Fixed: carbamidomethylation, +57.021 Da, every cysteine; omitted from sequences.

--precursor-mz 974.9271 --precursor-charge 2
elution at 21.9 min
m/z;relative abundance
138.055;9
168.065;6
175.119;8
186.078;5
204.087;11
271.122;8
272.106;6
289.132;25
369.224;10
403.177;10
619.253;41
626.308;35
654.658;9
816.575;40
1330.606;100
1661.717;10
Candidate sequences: {"CKNTDPGYNCLPCPPR": "90%"}
Molecular formula: C80H125N25O26S3
Theoretical neutral mass: 1947.8390 Da
Share of listed intensity explained: 73%
Protein: Thrombospondin-1 (Thbs1, P35441)
Matched peaks: y1 175.119, b2-18 271.122, b2-17 272.106, b2 289.132, y3 369.224, b3 403.177, b5 619.253, y5 626.308, y11 1330.606

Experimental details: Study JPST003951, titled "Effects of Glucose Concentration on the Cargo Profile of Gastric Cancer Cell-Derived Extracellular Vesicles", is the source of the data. Source organism: Mus musculus. Conditions of this sample: strain: GAN-KP gastric cancer cells; material: extracellular vesicles from conditioned medium. Cleavage enzyme: trypsin. Instrument | Q Exactive.